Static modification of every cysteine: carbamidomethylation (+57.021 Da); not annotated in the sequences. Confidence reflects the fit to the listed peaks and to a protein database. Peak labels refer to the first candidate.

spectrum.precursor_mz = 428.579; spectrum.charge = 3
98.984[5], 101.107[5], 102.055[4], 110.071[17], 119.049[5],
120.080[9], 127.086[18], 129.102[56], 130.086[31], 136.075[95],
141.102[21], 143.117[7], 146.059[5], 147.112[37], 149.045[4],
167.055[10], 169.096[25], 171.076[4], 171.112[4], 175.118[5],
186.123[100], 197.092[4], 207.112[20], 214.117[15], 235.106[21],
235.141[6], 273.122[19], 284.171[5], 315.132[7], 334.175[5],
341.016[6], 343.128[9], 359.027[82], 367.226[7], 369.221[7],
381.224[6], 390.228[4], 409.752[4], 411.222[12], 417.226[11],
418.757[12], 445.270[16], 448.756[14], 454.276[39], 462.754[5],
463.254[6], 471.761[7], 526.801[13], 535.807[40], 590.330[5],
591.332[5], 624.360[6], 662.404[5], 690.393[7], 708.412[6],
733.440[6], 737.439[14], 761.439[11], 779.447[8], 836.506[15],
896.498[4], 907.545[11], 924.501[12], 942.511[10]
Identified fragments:
- y1, 147.112
- y2, 284.171
- y3, 381.224
- y5, 624.360
- y6, 737.439
- y6++, 369.221
- y7, 836.506
- y7++, 418.757
- y8, 907.545
- y8++, 454.276
- y9++, 535.807
- b2, 214.117
- y1-H2O, 129.102
- y1-NH3, 130.086
- y7-H2O++, 409.752
- y8-H2O++, 445.270
- y9-H2O++, 526.801
- b2-NH3, 197.092
- a2, 186.123
- int(AV-CO), 143.117
- int(AV), 171.112
- int(YA-CO), 207.112
- int(YA), 235.106
- int(VYA), 334.175
- imm K, 101.107
- imm H, 110.071
- imm Y, 136.075
Rank 1: NVYAVIRSPHK
Certainty: high
PTMs: none
Molecular formula: C58H94N18O15
Theoretical neutral mass: 1282.7146 Da
Matched intensity: 61%
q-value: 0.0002
Observed mass: 1282.715 Da

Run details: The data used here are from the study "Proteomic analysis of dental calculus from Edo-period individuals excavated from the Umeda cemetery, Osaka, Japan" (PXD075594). Recorded for this sample: organism: Homo sapiens; material: dental calculus (archaeological). The digesting enzyme was trypsin. Mass spectrometer: Q Exactive Plus. Fragmentation method: HCD.